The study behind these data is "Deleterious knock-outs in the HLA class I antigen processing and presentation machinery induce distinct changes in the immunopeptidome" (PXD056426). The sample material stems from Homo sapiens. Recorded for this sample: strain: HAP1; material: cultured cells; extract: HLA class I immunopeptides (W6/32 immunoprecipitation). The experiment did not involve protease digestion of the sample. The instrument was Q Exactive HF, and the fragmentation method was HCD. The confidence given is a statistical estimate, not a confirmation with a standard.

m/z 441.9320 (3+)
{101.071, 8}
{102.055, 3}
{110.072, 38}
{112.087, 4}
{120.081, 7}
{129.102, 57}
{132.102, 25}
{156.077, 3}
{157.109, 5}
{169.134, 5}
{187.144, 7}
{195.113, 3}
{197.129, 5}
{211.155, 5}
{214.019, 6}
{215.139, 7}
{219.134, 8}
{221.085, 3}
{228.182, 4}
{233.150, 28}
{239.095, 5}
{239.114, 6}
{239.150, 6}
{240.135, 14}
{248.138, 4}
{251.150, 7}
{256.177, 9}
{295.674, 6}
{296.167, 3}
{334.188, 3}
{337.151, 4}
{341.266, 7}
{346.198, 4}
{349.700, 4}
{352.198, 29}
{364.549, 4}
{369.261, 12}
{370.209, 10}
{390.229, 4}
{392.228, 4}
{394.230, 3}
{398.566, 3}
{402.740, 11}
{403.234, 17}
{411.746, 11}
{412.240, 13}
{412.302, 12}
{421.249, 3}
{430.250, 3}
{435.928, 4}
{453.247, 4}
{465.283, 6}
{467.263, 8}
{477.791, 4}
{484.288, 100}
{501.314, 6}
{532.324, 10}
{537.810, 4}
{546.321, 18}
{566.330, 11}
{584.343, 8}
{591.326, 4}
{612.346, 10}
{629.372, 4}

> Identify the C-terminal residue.
The residue is leucine or isoleucine (L/I).

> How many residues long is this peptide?
A total of 11 residues.

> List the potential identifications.
1) RVIDQKTLHTL	very high

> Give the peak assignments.
101.071 (imm. Q), 110.072 (imm. H), 112.087 (imm. R-NH3), 120.081 (b2-NH3++), 132.102 (y1+), 215.139 (y2-H2O+), 228.182 (a2+), 233.150 (y2+), 239.114 (HT internal), 239.150 (b2-NH3+), 251.150 (LH internal), 256.177 (b2+), 341.266 (a3+), 352.198 (y3-H2O+), 369.261 (b3+), 370.209 (y3+), 411.746 (y7-H2O++), 412.240 (b7-H2O++), 421.249 (b7++), 435.928 (parent-H2O+++), 453.247 (TLHT internal), 465.283 (y4-H2O+), 467.263 (b4-NH3+), 477.791 (b8++), 484.288 (b4+), 537.810 (b9-NH3++), 546.321 (b9++), 566.330 (y5-H2O+), 584.343 (y5+), 612.346 (b5+)

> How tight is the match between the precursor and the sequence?
The error is +5.4 ppm, given a calculated m/z of 441.9296.

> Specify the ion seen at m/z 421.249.
Identity of m/z 421.249: b7++ - the first 7 residues (RVIDQKT), charge 2+.